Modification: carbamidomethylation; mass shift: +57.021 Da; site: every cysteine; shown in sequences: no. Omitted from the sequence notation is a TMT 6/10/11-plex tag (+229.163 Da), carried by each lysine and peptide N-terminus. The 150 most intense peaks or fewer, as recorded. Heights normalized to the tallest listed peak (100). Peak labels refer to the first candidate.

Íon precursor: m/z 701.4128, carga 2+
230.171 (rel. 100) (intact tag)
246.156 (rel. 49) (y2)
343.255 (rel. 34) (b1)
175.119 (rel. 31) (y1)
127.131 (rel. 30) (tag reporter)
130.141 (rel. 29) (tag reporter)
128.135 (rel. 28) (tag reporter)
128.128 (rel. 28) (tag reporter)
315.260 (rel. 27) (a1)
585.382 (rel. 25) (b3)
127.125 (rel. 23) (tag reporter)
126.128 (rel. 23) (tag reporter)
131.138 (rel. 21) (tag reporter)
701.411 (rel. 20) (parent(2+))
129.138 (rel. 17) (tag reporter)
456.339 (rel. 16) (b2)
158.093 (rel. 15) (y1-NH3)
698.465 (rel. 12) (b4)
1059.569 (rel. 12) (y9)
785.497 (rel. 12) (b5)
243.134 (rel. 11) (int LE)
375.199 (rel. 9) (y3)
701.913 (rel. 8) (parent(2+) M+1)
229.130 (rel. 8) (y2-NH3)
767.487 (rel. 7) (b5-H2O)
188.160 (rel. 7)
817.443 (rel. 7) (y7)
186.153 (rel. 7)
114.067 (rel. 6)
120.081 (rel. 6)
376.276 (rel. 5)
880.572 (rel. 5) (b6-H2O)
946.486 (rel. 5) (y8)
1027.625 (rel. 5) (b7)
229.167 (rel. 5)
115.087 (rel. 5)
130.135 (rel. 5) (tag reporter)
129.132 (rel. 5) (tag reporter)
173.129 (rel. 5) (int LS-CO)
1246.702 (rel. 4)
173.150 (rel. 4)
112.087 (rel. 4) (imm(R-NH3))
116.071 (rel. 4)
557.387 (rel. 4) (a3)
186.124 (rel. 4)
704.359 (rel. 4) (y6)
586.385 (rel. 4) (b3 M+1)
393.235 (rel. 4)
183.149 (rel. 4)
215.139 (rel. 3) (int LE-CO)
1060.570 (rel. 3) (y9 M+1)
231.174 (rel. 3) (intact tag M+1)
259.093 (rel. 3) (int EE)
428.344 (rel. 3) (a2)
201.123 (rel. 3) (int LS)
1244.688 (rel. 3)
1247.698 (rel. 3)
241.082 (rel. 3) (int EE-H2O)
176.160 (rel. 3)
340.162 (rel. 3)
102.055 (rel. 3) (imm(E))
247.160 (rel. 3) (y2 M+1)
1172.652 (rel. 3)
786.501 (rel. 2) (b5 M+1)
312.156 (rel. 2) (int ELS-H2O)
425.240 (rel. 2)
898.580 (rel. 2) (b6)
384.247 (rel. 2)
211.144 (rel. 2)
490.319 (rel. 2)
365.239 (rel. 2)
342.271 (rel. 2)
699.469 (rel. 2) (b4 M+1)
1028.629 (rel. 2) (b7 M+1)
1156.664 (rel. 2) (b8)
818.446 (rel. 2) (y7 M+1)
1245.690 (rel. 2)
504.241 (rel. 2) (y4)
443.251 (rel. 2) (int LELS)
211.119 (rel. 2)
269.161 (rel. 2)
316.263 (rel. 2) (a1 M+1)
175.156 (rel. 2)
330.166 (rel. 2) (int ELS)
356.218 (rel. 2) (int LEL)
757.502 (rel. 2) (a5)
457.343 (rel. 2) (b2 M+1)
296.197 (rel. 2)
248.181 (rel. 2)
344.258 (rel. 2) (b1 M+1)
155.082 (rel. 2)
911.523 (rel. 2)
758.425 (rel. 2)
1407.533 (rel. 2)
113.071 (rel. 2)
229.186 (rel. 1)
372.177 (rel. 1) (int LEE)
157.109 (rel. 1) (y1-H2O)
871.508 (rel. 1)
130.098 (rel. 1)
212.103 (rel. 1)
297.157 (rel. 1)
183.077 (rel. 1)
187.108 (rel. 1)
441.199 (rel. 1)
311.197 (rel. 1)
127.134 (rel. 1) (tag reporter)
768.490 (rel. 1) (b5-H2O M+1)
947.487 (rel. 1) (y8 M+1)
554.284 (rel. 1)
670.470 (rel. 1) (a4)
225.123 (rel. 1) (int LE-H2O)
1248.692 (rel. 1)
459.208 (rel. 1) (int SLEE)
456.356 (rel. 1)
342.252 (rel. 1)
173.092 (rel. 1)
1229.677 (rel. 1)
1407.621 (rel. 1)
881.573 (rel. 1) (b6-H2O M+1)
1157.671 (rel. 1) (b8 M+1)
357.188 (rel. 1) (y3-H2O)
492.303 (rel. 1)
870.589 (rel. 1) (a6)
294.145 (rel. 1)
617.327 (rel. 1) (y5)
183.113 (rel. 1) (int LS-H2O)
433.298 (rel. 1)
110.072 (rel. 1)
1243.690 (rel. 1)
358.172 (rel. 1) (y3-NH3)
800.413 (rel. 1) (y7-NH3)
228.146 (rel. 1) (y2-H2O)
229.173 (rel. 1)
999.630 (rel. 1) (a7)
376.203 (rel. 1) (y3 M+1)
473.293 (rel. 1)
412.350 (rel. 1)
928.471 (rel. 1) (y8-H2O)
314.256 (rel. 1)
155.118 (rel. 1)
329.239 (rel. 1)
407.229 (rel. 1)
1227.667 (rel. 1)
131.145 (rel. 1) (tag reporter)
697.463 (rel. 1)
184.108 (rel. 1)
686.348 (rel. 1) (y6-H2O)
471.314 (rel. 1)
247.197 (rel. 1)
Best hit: ILELSLEEAR (very high)
Formula: C59[13C]4H109N14[15N]O20; Mass error: +2.3 ppm; Cleavages seen: 9 of 9; Observed mass: 1400.811 Da; Order taken from the database: none

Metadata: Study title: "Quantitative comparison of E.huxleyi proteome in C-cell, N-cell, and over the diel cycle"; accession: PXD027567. Sample from Emiliania huxleyi. The protease here was trypsin. The instrument was Q Exactive HF, and the fragmentation method was HCD.